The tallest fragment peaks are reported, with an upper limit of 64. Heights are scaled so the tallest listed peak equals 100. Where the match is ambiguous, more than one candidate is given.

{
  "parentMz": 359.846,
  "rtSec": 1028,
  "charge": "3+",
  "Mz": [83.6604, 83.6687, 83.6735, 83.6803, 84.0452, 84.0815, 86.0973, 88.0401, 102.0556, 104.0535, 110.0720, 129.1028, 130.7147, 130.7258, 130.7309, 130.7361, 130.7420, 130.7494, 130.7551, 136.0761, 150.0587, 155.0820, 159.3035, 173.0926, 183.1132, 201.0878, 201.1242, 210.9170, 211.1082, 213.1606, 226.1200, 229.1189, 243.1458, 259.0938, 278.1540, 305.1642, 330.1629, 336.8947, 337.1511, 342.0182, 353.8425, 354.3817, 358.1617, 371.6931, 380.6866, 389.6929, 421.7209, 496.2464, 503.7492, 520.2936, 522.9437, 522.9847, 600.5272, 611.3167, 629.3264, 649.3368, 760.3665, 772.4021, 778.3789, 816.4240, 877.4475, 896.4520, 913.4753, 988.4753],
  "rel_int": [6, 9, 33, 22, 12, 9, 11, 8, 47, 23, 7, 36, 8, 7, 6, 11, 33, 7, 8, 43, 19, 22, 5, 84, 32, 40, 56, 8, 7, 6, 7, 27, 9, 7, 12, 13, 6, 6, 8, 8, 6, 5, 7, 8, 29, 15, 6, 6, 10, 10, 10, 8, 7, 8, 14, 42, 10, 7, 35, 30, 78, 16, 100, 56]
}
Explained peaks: a2 (173.0926), y7 (877.4475), y8-H2O (988.4753), imm(E) (102.0556), y5 (649.3368), b2 (201.0878), y6 (778.3789), y6-H2O++ (380.6866), imm(M) (104.0535), y1 (150.0587), y6++ (389.6929), imm(E-H2O) (84.0452), y2 (278.1540), y4 (520.2936), y6-H2O (760.3665), y8++ (503.7492), imm(K-NH3) (84.0815), int(EVE) (358.1617), prec-H2O+++ (353.8425)
Top hit: AEVEENKKM
P(correct): 99%
Other contenders: nothing close
Calculated monoisotopic mass: 1076.5172 Da; Matched intensity: 43%; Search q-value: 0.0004; Precursor neutral mass: 1076.516 Da; Order not fixed by the main ion series: N6-K7

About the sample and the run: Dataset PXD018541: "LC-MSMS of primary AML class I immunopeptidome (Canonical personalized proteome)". The sample analysed here came from Homo sapiens. Recorded for this sample: material: xenograft tumor from NSG mouse; clinical group: acute myeloid leukemia; extract: MHC class I peptides. The peptides were measured without protease digestion. MS/MS acquired on Q Exactive HF.